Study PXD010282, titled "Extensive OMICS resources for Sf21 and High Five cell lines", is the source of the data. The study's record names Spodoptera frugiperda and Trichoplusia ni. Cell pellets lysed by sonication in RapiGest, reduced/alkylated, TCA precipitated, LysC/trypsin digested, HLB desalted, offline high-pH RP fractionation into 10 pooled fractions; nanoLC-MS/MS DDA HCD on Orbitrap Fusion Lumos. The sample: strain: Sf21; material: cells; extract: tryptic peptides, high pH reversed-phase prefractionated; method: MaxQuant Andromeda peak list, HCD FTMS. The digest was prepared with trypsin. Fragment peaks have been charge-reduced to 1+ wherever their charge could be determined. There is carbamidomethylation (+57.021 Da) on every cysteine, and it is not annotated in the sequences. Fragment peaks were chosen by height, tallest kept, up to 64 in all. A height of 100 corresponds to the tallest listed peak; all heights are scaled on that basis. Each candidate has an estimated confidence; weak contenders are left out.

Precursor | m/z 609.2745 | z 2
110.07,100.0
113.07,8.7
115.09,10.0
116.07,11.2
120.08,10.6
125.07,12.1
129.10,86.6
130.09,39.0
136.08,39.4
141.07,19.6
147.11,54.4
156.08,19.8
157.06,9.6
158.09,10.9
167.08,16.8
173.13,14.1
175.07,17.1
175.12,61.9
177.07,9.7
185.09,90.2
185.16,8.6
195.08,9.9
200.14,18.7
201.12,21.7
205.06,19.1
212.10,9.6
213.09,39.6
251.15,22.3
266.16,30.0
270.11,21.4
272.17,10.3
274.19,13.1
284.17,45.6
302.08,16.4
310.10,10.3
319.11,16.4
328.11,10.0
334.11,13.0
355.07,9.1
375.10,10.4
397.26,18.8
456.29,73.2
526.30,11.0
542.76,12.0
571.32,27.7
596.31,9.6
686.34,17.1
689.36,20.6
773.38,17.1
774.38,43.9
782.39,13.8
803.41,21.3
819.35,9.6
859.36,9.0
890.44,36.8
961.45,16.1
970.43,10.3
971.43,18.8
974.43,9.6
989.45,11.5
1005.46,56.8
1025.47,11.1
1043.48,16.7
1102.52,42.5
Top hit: DPN(+0.98)SNYELHK (99%)
PTMs: deamidation on N3
Elemental formula: C52H76N14O20
Calculated monoisotopic mass: 1216.5360 Da
Precursor error: -1.3 ppm
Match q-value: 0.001
Precursor neutral mass: 1216.534 Da
Order taken from the database: none
Fragment assignments: 110.07 -> immonium H, 185.09 -> a2, 129.10 -> y1-H2O, 1005.46 -> y8, 147.11 -> y1, 284.17 -> y2, 1102.52 -> y9, 213.09 -> b2, 136.08 -> immonium Y, 130.09 -> y1-NH3, 890.44 -> y7, 266.16 -> y2-H2O, 251.15 -> LH internal, 803.41 -> y6, 689.36 -> y5, 397.26 -> y3, 542.76 -> y9-H2O++, 526.30 -> y4, 310.10 -> b3-H2O, 328.11 -> b3, 195.08 -> b2-H2O